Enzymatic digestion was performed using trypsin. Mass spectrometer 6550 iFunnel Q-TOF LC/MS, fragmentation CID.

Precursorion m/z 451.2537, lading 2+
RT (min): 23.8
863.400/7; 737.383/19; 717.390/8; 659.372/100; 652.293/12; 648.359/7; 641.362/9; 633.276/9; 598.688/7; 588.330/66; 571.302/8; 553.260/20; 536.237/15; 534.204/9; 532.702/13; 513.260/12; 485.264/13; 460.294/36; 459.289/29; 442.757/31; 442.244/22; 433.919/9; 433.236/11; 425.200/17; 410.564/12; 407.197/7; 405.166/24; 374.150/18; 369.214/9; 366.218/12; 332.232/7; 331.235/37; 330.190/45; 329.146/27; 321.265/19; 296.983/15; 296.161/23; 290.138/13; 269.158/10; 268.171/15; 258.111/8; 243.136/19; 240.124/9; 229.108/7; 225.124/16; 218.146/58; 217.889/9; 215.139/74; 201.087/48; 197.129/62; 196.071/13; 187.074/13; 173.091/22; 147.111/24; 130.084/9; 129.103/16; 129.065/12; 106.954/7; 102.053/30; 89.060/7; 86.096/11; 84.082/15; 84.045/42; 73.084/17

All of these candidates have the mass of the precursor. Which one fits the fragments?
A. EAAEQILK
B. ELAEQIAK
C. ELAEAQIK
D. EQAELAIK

Option B, ELAEQIAK. For the b and y ions, the match counts are 2 for A, 8 for B, 6 for C and 4 for D.

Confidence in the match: 99%
Matched peaks:
- immonium E-H2O, 84.045
- immonium K-NH3, 84.082
- immonium L/I, 86.096
- a1, 102.053
- y1-H2O, 129.103
- y1-NH3, 130.084
- y1, 147.111
- int. AE-CO, 173.091
- int. AE, 201.087
- a2, 215.139
- y2, 218.146
- b2-H2O, 225.124
- b2, 243.136
- b3-H2O, 296.161
- int. AEQ, 329.146
- y6++, 330.190
- y3, 331.235
- b4-H2O, 425.200
- parent-H2O++, 442.244
- y4, 459.289
- b5-H2O, 553.260
- y5-NH3, 571.302
- y5, 588.330
- y6-H2O, 641.362
- y6, 659.372
- b7-H2O, 737.383